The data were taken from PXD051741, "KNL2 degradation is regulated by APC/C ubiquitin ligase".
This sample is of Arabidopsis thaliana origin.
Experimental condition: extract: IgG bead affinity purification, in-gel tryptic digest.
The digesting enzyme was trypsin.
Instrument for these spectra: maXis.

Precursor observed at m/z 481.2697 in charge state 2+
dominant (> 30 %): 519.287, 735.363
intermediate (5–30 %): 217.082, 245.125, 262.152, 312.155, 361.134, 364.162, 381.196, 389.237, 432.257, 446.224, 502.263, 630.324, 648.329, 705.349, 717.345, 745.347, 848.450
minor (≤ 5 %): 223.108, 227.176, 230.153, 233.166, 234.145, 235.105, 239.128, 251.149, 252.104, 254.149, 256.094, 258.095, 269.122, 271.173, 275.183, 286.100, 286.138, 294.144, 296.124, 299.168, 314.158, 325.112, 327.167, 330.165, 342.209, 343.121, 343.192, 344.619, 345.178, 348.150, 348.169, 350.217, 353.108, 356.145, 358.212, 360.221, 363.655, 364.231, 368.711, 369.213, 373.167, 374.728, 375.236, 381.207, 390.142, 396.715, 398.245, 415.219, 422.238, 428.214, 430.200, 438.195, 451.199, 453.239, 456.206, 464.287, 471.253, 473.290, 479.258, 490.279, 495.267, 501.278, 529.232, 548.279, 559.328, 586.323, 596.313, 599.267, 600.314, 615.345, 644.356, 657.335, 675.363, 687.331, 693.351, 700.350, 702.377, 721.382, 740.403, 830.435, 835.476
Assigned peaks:
735.363  y7
519.287  y5
848.450  y8
648.329  y6
717.345  y7-H2O
502.263  y5-NH3
245.125  y2-NH3
262.152  y2
361.134  internal-SESG
432.257  y4
217.082  internal-SE
312.155  internal-LSE-H2O
630.324  y6-H2O
227.176  b2
830.435  y8-H2O
358.212  y3-NH3
375.236  y3
345.178  internal-SGLS
330.165  internal-LSE
501.278  y5-H2O
Putative peptide: LLSESGLSR
Reliability: high
Close rivals: n/a
Modifications: none | Molecular formula: C40H72N12O15 | Share of listed intensity explained: 49% | Precursor neutral mass: 960.525 Da | Residues the ladder does not order: S8-R9